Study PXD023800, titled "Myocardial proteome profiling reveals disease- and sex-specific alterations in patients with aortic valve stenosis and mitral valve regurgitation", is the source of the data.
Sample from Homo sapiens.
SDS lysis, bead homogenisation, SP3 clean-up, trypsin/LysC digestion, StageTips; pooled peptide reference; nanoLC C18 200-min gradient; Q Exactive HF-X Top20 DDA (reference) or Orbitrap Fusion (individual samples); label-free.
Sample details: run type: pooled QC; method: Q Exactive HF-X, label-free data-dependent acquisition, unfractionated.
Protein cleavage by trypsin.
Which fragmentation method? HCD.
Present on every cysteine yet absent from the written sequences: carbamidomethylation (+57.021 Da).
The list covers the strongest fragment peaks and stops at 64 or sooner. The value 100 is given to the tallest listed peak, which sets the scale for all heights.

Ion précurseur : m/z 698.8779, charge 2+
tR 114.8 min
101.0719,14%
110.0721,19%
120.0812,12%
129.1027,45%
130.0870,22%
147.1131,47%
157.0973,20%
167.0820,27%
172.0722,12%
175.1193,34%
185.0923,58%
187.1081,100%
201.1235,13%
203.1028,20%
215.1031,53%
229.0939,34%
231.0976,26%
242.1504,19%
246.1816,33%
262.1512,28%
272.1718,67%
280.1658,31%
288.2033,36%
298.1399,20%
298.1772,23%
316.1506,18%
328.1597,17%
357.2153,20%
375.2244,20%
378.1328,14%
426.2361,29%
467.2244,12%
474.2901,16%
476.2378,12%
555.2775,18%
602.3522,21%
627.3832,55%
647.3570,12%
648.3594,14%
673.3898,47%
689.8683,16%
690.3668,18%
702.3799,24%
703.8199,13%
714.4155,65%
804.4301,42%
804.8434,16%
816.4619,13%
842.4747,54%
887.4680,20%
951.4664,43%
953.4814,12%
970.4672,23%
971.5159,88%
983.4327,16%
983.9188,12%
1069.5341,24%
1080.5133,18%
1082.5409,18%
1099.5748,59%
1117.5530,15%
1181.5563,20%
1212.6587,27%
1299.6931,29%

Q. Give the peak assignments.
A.
- y1, 175.1193
- y2, 288.2033
- y5, 627.3832
- y6, 714.4155
- y7, 842.4747
- y8, 971.5159
- y9, 1099.5748
- y10, 1212.6587
- y11, 1299.6931
- b2, 185.0923
- b3, 298.1772
- b4, 426.2361
- b5, 555.2775
- y9-NH3, 1082.5409
- b2-H2O, 167.0820
- b3-H2O, 280.1658
- a2, 157.0973
- precursor-H2O++, 689.8683
- precursor-NH3++, 690.3668
- immonium Q, 101.0719

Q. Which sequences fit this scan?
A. PSLQEQSPLELR, 99%

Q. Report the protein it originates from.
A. Xin actin-binding repeat-containing protein 1 (XIRP1, Q702N8), residues 207 to 218.